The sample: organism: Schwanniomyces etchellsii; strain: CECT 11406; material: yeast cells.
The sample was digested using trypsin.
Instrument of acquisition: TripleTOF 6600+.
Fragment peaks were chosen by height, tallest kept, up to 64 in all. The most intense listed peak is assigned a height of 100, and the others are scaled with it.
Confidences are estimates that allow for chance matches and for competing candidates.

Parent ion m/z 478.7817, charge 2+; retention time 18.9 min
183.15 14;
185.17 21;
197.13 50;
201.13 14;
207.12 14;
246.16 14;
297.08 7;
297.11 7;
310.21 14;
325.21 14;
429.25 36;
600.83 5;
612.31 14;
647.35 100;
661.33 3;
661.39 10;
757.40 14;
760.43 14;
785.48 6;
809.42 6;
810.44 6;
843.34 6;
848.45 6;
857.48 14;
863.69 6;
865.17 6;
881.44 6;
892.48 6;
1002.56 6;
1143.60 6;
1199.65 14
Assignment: VPLPFNAAK (secure)
PTMs: none
Elemental formula: C46H73N11O11
Theoretical neutral mass: 955.5491 Da
Share of listed intensity explained: 54%
Cleavages seen: 4 of 8
Neutral mass: 955.549 Da
Residues the ladder does not order: P4-A8
Annotation:
197.13 → b2
201.13 → y2-NH3
310.21 → b3
429.25 → y8++
647.35 → y6
760.43 → y7
810.44 → b8
857.48 → y8